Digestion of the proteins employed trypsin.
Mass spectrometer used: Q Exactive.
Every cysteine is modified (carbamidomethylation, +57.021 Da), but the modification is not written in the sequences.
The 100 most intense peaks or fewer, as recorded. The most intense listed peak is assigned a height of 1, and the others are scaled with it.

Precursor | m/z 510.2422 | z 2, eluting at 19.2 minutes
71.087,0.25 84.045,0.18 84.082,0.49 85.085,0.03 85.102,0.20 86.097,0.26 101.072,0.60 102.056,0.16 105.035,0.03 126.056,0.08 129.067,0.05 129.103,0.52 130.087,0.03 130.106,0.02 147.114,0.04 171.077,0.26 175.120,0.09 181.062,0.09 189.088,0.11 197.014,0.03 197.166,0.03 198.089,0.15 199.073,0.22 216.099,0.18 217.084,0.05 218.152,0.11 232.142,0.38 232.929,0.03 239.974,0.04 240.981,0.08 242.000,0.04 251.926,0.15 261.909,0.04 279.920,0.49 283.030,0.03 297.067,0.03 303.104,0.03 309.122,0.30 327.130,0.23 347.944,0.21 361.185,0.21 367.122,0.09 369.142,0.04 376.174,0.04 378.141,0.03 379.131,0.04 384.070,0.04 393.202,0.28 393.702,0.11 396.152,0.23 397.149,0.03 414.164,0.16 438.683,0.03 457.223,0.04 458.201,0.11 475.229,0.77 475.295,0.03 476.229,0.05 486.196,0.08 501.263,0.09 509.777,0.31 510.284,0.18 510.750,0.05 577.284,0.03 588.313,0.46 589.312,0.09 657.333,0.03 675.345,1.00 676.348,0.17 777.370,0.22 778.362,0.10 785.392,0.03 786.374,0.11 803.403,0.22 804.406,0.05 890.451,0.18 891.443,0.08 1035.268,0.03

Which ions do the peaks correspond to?
y1 +R 175.120
y2 +G 232.142
y3 +E 361.185
y4 +N 475.229
y5 +L 588.313
y6 +S 675.345
y7 +Q 803.403
b2 +ES 217.084
y4-H2O 457.223
y4-NH3 458.201
y6-H2O 657.333
y7-H2O 785.392
y7-NH3 786.374
y7-H2O^2 393.202
b2-H2O 199.073
b3-H2O 327.130
b4-H2O 414.164
a1 102.056
a2 189.088
internal SQ-H2O 198.089
internal SQ 216.099
immonium E-H2O 84.045
immonium L/I 86.097
immonium Q 101.072
y7-H2O^2 M+1 393.702
y4 M+1 476.229
y5 M+1 589.312
y6 M+1 676.348
y7 M+1 804.406

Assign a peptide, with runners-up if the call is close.
* ESQSLNEGR, probability 99%

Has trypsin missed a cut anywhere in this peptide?
None.

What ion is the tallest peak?
The m/z 675.345 peak is y6, meaning the last 6 residues (SLNEGR), charge 1+.

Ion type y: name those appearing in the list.
y1, y2, y3, y4, y5, y6 and y7.

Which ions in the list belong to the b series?
b2.